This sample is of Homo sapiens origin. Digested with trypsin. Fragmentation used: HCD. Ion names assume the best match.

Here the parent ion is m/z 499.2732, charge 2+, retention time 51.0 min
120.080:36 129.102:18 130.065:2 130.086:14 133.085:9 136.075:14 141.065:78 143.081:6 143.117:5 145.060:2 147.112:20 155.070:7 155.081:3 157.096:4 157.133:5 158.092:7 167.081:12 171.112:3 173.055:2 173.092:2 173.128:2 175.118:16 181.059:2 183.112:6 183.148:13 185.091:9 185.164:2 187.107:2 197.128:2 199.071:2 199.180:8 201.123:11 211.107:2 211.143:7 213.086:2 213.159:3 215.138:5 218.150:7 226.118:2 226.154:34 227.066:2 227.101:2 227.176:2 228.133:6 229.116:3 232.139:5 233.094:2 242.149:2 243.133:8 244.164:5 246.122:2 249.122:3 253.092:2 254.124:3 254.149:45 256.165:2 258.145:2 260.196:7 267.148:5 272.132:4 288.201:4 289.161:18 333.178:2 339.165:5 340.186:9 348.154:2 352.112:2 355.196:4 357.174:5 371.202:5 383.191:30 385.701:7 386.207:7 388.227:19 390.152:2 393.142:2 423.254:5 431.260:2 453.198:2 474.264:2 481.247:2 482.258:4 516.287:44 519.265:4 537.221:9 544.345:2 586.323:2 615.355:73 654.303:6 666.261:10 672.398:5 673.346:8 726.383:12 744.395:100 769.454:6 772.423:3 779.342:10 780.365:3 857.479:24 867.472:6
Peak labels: int(VG-CO) (129.102), b1+ (141.065), int(VG) (157.096), y1-NH3+ (158.092), y1+ (175.118), int(EV-CO) (201.123), int(EV-H2O) (211.107), int(IE-CO) (215.138), a2+ (226.154), int(VQ) (228.133), int(EV) (229.116), y2+ (232.139), int(IE) (243.133), b2+ (254.149), y3-NH3+ (272.132), y3+ (289.161), int(EVQ-H2O) (339.165), a3+ (355.196), int(EVQ) (357.174), y4-NH3+ (371.202), b3+ (383.191), y4+ (388.227), b4+ (482.258), y5+ (516.287), y6+ (615.355), y7-H2O+ (726.383), y7+ (744.395), y8+ (857.479)
Ranking:
* [+43.0058]-PIEVQVGGR (prob. 99%)
Modifications: carbamylation on the N-terminus
Precursor mass error: -3.4 ppm
Share of listed intensity explained: 61%
Bond coverage: 8 of 8
Source protein: Probable ATP-dependent RNA helicase DDX46 (DDX46, Q7L014)